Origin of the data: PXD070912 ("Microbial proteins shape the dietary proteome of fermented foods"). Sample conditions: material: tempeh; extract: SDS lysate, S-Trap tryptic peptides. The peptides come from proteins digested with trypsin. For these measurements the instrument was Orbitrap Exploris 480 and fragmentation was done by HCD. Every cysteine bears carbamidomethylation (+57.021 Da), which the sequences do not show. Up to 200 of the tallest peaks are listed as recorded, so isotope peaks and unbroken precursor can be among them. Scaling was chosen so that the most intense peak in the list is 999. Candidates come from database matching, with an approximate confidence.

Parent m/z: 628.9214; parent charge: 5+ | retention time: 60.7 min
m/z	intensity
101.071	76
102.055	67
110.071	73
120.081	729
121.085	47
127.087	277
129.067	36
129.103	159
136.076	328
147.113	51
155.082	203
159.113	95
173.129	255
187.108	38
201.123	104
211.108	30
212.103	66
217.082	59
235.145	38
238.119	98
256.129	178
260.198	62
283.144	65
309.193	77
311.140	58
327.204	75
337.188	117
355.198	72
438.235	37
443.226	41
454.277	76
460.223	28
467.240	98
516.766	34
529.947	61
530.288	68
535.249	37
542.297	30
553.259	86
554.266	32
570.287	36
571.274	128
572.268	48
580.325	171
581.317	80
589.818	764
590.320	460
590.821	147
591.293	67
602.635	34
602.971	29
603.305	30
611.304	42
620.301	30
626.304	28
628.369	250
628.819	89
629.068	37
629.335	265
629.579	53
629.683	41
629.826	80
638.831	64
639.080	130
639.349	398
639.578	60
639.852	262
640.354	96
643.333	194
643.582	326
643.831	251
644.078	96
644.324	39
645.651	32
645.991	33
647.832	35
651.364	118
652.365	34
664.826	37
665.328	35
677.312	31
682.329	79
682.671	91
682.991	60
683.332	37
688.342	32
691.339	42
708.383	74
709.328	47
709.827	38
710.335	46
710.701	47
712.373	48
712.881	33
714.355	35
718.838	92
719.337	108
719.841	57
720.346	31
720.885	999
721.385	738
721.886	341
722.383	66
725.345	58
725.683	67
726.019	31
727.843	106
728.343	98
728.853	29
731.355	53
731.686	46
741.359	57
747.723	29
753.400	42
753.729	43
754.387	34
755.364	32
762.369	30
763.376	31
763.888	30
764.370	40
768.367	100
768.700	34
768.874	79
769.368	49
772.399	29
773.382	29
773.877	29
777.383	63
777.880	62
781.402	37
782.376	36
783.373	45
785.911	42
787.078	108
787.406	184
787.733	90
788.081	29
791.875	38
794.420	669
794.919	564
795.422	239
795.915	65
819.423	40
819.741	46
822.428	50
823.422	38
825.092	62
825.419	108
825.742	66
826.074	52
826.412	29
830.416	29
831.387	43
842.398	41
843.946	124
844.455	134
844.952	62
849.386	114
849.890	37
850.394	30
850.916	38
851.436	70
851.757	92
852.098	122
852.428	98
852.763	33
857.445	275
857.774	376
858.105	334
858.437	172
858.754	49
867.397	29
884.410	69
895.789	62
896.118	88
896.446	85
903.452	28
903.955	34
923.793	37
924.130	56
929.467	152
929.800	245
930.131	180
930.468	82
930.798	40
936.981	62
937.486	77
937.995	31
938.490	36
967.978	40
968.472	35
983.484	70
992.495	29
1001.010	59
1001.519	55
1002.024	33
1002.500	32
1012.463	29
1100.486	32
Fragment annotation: y1+ at 147.113 | y2+ at 260.198 | y4+ at 454.277 | y10++ at 589.818 | y11++ at 639.349 | y12++ at 720.885 | y13++ at 794.420 | y13+++ at 529.947 | y14++ at 843.946 | y16++ at 936.981 | y17++ at 1001.010 | y19+++ at 753.400 | y20+++ at 787.078 | y21+++ at 825.092 | y22+++ at 857.445 | y23+++ at 895.789 | y24+++ at 929.467 | b2+ at 155.082 | b3+ at 256.129 | b4+ at 355.198 | b6+ at 571.274 | b8+ at 782.376 | b10+ at 1012.463 | b14++ at 727.843 | b15++ at 777.383 | b16++ at 850.916 | b23+++ at 858.754 | y1-H2O+ at 129.103 | y10-NH3++ at 581.317 | y12-NH3++ at 712.373 | y13-NH3++ at 785.911 | y17-NH3++ at 992.495 | b3-H2O+ at 238.119 | b4-H2O+ at 337.188 | b5-H2O+ at 438.235 | b6-H2O+ at 553.259 | b8-H2O+ at 764.370 | b12-NH3++ at 626.304 | b14-H2O++ at 718.838 | b14-NH3++ at 719.337 | b15-H2O++ at 768.367 | b16-NH3++ at 842.398 | a2+ at 127.087 | a4+ at 327.204 | internal TV-CO at 173.129 | internal TV at 201.123 | internal PN at 212.103 | internal TD at 217.082 | internal FY-CO at 283.144 | internal FY at 311.140 | internal EKQG at 443.226 | internal PNTEK at 570.287 | internal PTVTDP at 611.304 | imm Q at 101.071 | imm E at 102.055 | imm H at 110.071 | imm F at 120.081 | imm Y at 136.076 | imm F iso1 at 121.085 | b6-H2O+ iso1 at 554.266 | y10++ iso1 at 590.320 | y10++ iso2 at 590.821 | y11++ iso1 at 639.852 | y11++ iso2 at 640.354 | y12-NH3++ iso1 at 712.881 | b14-NH3++ iso1 at 719.841 | b14-NH3++ iso2 at 720.346 | y12++ iso1 at 721.385 | y12++ iso2 at 721.886 | y12++ iso3 at 722.383 | b14++ iso1 at 728.343 | y19+++ iso1 at 753.729 | b15-H2O++ iso1 at 768.874 | b15++ iso1 at 777.880 | y20+++ iso1 at 787.406 | y20+++ iso2 at 787.733 | y13++ iso1 at 794.919 | y13++ iso2 at 795.422 | y21+++ iso1 at 825.419 | y22+++ iso1 at 857.774 | y22+++ iso2 at 858.105 | y22+++ iso3 at 858.437 | y23+++ iso1 at 896.118 | y23+++ iso2 at 896.446 | y24+++ iso1 at 929.800 | y24+++ iso2 at 930.131 | y24+++ iso3 at 930.468 | y16++ iso1 at 937.486 | y16++ iso2 at 937.995 | y16++ iso3 at 938.490 | y17++ iso1 at 1001.519 | y17++ iso2 at 1002.024
Interpretation: GPTVTDPNTEKQGEVFYVPRDENLGHLK, 0.99
Molecular formula: C138H214N38O46
Precursor error: +4.2 ppm
Backbone bonds with an ion: 20 of 27
Residues whose order the peaks leave open: G1-P2, G13-E14, P19-N23, G25-H26
Probable second peptide in the scan: RFYLAGNQEQEFLKYQQEQGGHQSQK (5+), giving b3+ at 467.240 | b4+ at 580.325 | b5+ at 651.364 | b6+ at 708.383 | b7+ at 822.428